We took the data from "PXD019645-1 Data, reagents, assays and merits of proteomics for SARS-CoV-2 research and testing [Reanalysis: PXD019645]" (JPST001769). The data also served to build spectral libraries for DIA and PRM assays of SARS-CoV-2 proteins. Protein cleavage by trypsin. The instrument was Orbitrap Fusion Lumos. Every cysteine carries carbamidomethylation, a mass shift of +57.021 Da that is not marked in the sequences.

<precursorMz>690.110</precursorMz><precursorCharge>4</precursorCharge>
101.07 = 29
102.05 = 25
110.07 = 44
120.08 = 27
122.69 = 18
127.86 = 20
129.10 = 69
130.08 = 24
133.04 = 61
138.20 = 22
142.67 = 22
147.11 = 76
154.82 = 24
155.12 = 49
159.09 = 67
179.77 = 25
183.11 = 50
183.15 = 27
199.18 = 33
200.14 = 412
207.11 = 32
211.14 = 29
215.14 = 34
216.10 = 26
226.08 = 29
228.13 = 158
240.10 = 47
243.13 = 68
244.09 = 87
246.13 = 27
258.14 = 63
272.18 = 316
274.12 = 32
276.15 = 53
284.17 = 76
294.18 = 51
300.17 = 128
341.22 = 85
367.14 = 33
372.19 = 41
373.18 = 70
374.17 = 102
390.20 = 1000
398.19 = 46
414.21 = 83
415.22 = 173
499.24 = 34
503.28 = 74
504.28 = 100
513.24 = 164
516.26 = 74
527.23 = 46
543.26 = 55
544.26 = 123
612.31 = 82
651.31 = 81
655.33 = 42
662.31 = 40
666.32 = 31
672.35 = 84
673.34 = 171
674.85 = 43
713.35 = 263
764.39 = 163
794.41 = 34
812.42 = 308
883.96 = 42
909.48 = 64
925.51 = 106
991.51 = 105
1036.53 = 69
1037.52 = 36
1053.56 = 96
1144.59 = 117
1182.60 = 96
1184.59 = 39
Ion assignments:
m/z 147.11: y1
m/z 284.17: y2
m/z 513.24: y4
m/z 612.31: y5
m/z 713.35: y6
m/z 812.42: y7
m/z 925.51: y8
m/z 1053.56: y9
m/z 1182.60: y10
m/z 883.96: y15++
m/z 228.13: b2
m/z 341.22: b3
m/z 991.51: b9
m/z 129.10: y1-H2O
m/z 130.08: y1-NH3
m/z 794.41: y7-H2O
m/z 1036.53: y9-NH3
m/z 200.14: a2
m/z 367.14: int. NDH
m/z 101.07: imm. Q
m/z 102.05: imm. E
m/z 110.07: imm. H
m/z 133.04: imm. C(cam)
Peptide call: NLLLGEHDVPLTCIEQIVTVNDHK (confident)
Formula: C120H197N33O39S; Matched intensity: 36%; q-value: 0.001; Observed mass: 2756.411 Da; Order taken from the database: N1-L2, L4-V9, P10-I14, N21-D22